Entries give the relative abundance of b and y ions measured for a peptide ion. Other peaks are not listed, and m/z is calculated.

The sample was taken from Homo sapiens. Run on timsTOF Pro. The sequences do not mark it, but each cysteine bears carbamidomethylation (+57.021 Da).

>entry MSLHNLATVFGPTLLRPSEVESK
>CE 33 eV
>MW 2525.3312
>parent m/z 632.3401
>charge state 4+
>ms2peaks
469.223/506 b4
678.380/55 y12^2
696.350/537 b6
706.891/574 y13^2
767.387/364 b7
775.383/389 y7
780.425/999 y14^2
868.435/364 b8
967.503/419 b9
1157.652/333 y10

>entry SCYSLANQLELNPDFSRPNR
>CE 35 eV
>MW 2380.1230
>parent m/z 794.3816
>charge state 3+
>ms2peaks
248.070/999 b2
411.133/387 b3
494.752/745 y8^2
498.165/347 b4
551.773/820 y9^2
608.315/445 y10^2
611.249/347 b5
672.836/439 y11^2
682.286/341 b6
729.378/687 y12^2
776.416/312 y6
793.408/676 y13^2
850.429/687 y14^2
885.948/595 y15^2
891.443/676 y7
924.388/352 b8
942.490/352 y16^2
986.006/306 y17^2
1037.472/312 b9
1067.537/58 y18^2

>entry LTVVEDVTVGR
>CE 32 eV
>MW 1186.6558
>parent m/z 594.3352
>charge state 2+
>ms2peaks
432.257/454 y4
531.325/427 y5
646.352/340 y6
657.345/477 b6
756.414/281 b7
775.394/999 y7
857.461/245 b8
874.463/377 y8
956.530/195 b9
973.531/459 y9

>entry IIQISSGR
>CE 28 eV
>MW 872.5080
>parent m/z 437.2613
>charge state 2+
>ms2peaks
319.172/207 y3
406.204/961 y4
519.289/999 y5
647.347/842 y6
760.431/609 y7

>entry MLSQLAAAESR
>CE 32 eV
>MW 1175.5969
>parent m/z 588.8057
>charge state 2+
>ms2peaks
262.151/491 y2
462.231/884 y4
533.268/857 y5
604.305/764 y6
717.389/524 y7
845.448/295 y8
915.460/410 b9
932.480/999 y9
1045.564/519 y10